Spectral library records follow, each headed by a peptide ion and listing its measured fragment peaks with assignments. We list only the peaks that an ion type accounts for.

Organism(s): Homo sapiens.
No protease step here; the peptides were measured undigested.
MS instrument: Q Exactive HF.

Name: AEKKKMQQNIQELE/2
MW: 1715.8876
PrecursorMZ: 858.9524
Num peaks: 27
148.06 31 y1
173.09 17 a2
257.20 11 int. KK
258.11 27 int. QE
261.14 25 y2
371.19 20 int. IQE
457.28 16 b4
518.25 18 y4
585.37 18 b5
600.32 28 b10²⁺
655.85 22 b11-NH3²⁺
664.36 41 b11²⁺
698.40 17 b6-H2O
716.40 22 b6
719.88 12 b12-H2O²⁺
720.38 38 b12-NH3²⁺
728.89 100 b12²⁺
758.91 11 y12²⁺
759.41 12 y12²⁺+i
776.41 15 b13-H2O²⁺
776.91 20 b13-NH3²⁺
785.43 96 b13²⁺
850.43 45 precursor-NH3²⁺
972.53 22 b8
1199.66 46 b10
1260.62 14 y10
1327.71 10 b11
Estimated confidence: very high, 99%

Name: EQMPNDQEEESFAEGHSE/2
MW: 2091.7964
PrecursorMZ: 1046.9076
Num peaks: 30
212.10 28 int. PN
240.10 63 b2-H2O
241.08 16 b2-NH3
258.11 100 b2
327.13 46 int. PND
371.14 12 b3-H2O
372.15 16 y3
389.15 12 b3
411.16 16 y4-H2O
429.18 37 y4
558.22 23 y5
584.23 16 int. PNDQE
629.25 38 y6
697.26 8 b6-H2O
713.27 13 int. PNDQEE
776.31 15 y7
843.82 19 y15-H2O²⁺
844.34 30 y15-NH3²⁺
852.84 61 y15²⁺
863.34 35 y8
973.39 9 b17²⁺
974.37 13 y9-H2O
992.39 24 y9
1103.42 10 y10-H2O
1121.45 28 y10
1232.46 8 y11-H2O
1250.48 29 y11
1361.50 13 y12-NH3
1686.65 11 y15-H2O
1704.61 67 b15-NH3
Estimated confidence: very high, 99%